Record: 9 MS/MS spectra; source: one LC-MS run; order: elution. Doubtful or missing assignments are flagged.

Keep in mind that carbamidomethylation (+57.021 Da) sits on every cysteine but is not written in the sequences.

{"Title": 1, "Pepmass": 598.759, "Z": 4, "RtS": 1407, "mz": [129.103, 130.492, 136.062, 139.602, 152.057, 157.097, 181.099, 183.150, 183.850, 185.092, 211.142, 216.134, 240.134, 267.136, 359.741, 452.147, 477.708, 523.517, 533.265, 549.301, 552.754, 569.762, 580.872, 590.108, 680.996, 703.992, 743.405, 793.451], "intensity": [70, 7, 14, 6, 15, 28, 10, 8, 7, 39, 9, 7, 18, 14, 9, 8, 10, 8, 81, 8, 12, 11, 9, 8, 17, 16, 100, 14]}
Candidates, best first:
- SPSDAGRS(ph)SGDES(ph)KKPLPSSSR (0.10)
- SPSDAGRSS(ph)GDES(ph)KKPLPSSSR (0.10)
- SPSDAGRS(ph)S(ph)GDESKKPLPSSSR (0.05)
- SPS(ph)DAGRSSGDES(ph)KKPLPSSSR (0.05)
Measured neutral mass: 2391.007 Da
Matched peaks (top candidate): y5 (533.265) | y5++ (267.136) | y7 (743.405) | b2 (185.092) | a2 (157.097) | internal-PL-CO (183.150) | internal-PL (211.142)

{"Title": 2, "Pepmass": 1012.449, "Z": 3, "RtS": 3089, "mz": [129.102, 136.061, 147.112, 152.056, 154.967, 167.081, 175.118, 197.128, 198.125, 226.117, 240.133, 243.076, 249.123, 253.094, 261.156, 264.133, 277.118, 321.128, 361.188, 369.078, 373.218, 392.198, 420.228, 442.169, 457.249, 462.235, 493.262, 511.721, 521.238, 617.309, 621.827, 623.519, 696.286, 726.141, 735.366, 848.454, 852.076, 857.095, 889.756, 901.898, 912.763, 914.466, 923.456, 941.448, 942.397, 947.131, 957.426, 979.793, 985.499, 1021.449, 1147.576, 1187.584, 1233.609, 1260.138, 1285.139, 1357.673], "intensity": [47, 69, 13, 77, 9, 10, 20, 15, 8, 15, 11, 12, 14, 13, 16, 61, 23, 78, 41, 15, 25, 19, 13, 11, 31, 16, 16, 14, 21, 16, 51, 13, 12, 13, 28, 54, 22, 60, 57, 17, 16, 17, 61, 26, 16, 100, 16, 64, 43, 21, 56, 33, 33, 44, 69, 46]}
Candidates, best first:
- NSS(ph)PPPS(ph)PNKNNNAVDSGIHLTIEMNK (0.75)
- NS(ph)SPPPS(ph)PNKNNNAVDSGIHLTIEMNK (0.15)
Source protein: Plasma membrane calcium-transporting ATPase 1 (ATP2B1, P20020) | Measured neutral mass: 3034.325 Da
Matched peaks (top candidate): y1 (147.112) | y2 (261.156) | y3 (392.198) | y4 (521.238) | y6 (735.366) | y7 (848.454) | y8 (985.499) | y8++ (493.262) | y11++ (621.827) | y12 (1357.673) | y24+++ (889.756) | b3 (369.078) | y1-H2O (129.102) | y24-H3PO4++ (1285.139) | precursor-H3PO4+++ (979.793)

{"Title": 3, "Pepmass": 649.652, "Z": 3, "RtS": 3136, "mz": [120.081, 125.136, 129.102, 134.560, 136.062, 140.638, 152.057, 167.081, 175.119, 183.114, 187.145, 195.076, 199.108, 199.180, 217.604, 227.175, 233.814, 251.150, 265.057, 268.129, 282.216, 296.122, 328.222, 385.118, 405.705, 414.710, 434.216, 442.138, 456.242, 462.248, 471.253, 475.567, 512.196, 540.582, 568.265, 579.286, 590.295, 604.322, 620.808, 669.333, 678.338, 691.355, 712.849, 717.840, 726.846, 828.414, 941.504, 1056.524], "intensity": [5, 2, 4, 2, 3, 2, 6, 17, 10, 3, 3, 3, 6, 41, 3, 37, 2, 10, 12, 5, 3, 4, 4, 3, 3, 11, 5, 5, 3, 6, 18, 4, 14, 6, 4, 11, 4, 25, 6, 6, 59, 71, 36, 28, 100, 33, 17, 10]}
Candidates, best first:
- LLTPS(ph)PTTDLHSGLQMR (0.85)
- LLTPSPT(ph)TDLHSGLQMR (0.15)
Mods: phosphorylation on S5 | Share of listed intensity explained: 66% | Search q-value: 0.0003 | Source protein: Pleckstrin homology domain-containing family A member 4 (PLEKHA4, Q9H4M7) | Measured neutral mass: 1945.934 Da
Matched peaks (top candidate): y1 (175.119) | y3 (434.216) | y5 (604.322) | y6 (691.355) | y7 (828.414) | y7++ (414.710) | y8 (941.504) | y8++ (471.253) | y9 (1056.524) | y10++ (579.286) | y12++ (678.338) | y14+++ (540.582) | b2 (227.175) | b3 (328.222) | y7-H2O++ (405.705) | y8-H2O++ (462.248) | y11-H2O++ (620.808) | y12-H2O++ (669.333) | y13-H3PO4++ (712.849) | a2 (199.180) | internal-TP (199.108) | internal-LH (251.150) | internal-PS(ph) (265.057)

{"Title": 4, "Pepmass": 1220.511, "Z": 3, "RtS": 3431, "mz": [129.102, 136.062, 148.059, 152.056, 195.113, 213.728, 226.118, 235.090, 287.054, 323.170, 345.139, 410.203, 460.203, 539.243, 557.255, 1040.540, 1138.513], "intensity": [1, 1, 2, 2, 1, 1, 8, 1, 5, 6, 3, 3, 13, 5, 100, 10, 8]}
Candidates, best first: none found
Measured neutral mass: 3658.511 Da

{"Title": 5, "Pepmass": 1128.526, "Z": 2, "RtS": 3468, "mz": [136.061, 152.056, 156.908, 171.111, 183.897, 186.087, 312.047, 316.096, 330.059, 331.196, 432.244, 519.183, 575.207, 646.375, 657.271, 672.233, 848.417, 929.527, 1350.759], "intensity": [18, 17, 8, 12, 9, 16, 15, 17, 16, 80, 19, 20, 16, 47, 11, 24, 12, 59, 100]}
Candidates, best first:
- DSMNATSTPAALS(ph)PSVLTTPSK (0.90)
Mods: phosphorylation on S13 | Share of listed intensity explained: 69% | Source protein: Protein HIRA (HIRA, P54198) | Measured neutral mass: 2255.037 Da
Matched peaks: y3 (331.196) | y4 (432.244) | y6 (646.375) | y9 (929.527) | b5 (519.183) | y14-H3PO4 (1350.759) | b3-H2O (316.096) | internal-NA (186.087)

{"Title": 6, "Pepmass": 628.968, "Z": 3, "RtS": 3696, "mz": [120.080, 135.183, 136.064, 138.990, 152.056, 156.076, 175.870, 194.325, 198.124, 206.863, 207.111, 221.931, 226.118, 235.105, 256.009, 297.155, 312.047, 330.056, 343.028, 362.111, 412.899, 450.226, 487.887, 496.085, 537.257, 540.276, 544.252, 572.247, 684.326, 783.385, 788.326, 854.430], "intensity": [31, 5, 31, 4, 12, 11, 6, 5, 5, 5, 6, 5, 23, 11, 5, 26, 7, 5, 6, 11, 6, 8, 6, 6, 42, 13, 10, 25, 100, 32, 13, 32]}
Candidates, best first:
- FSPPS(ph)PLPQAVFSTSSR (0.85)
- FS(ph)PPSPLPQAVFSTSSR (0.05)
Mods: phosphorylation on S5 | Share of listed intensity explained: 69% | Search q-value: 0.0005 | Source protein: Transcriptional enhancer factor TEF-5 (TEAD3, Q99594) | Measured neutral mass: 1883.882 Da
Matched peaks (top candidate): y4 (450.226) | y5 (537.257) | y6 (684.326) | y7 (783.385) | y8 (854.430) | y10++ (540.276) | b2 (235.105) | b7-H2O (788.326) | a2 (207.111) | internal-PQ-CO (198.124) | internal-PQ (226.118) | internal-PQA (297.155) | internal-PPS(ph) (362.111) | F immonium (120.080)

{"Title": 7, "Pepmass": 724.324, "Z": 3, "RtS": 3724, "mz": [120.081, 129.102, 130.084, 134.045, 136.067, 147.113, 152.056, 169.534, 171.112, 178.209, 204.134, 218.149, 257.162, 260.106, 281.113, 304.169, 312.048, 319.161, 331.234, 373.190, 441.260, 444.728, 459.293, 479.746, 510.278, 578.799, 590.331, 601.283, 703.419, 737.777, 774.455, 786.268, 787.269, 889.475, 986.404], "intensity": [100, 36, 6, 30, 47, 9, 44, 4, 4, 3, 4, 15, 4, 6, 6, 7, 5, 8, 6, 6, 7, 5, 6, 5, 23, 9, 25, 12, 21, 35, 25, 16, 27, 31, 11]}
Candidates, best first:
- GAGVRS(ph)PPDS(ph)PTDALMQLAK (0.98)
Mods: phosphorylation on S6 and phosphorylation on S10 | Share of listed intensity explained: 40% | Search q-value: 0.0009 | Source protein: Isoform 2 of Talin-1 (TLN1, Q9Y490-2) | Measured neutral mass: 2169.950 Da
Matched peaks: y1 (147.113) | y2 (218.149) | y3 (331.234) | y4 (459.293) | y5 (590.331) | y6 (703.419) | y7 (774.455) | y8 (889.475) | b5 (441.260) | y1-H2O (129.102) | y1-NH3 (130.084) | y11-H3PO4++ (578.799) | b6-H3PO4 (510.278) | b7-H3PO4++ (304.169) | b10-H3PO4 (986.404) | internal-LMQ (373.190)

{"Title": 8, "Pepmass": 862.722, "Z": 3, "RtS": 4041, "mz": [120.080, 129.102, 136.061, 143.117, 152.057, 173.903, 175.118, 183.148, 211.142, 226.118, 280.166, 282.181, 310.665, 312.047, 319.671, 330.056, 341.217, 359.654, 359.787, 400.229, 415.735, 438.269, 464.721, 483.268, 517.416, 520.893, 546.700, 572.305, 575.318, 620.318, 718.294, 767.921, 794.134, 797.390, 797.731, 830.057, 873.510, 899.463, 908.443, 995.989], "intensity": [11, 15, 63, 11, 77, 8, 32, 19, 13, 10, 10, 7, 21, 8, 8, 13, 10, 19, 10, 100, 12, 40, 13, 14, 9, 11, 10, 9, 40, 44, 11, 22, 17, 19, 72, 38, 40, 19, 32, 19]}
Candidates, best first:
- KGLEFPMTDLDMLS(ph)PIHT(ph)PQR (0.90)
Mods: phosphorylation on S14 and phosphorylation on T18 | Share of listed intensity explained: 38% | Source protein: Target of Myb1 membrane trafficking protein (TOM1, O60784) | Measured neutral mass: 2585.144 Da
Matched peaks: y1 (175.118) | y3 (400.229) | y5 (718.294) | y5++ (359.654) | y7++ (464.721) | b5 (575.318) | y4-H3PO4 (483.268) | y5-H3PO4 (620.318) | y5-H3PO4++ (310.665) | y7-H3PO4++ (415.735) | b3-NH3 (282.181) | precursor-H3PO4+++ (830.057) | F immonium (120.080)

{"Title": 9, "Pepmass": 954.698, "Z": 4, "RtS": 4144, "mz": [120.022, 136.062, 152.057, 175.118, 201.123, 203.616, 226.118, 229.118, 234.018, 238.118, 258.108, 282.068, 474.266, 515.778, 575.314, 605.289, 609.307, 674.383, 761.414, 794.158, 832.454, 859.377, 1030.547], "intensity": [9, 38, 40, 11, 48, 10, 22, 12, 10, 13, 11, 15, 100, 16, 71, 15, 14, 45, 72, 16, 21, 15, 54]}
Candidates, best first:
- DISAQEGASPASLMAMGTTSPQLSLSSS(ph)PTASVTPTTR (0.20)
- DISAQEGASPAS(ph)LMAMGTTSPQLSLSSSPTASVTPTTR (0.10)
- DISAQEGASPASLMAMGTTSPQLSLS(ph)SSPTASVTPTTR (0.05)
- DISAQEGASPASLMAMGTTS(ph)PQLSLSSSPTASVTPTTR (0.05)
Measured neutral mass: 3814.763 Da
Matched peaks (top candidate): y1 (175.118) | y4 (474.266) | y5 (575.314) | y6 (674.383) | y7 (761.414) | y8 (832.454) | y10 (1030.547) | y10++ (515.778) | b2 (229.118) | b9 (859.377) | a2 (201.123) | internal-PQ (226.118) | internal-QE (258.108)

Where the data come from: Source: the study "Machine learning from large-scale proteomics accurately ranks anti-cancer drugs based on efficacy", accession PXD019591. The biological material was derived from Homo sapiens. Proteins were proteolysed with trypsin. The measurements were made on Q Exactive Plus.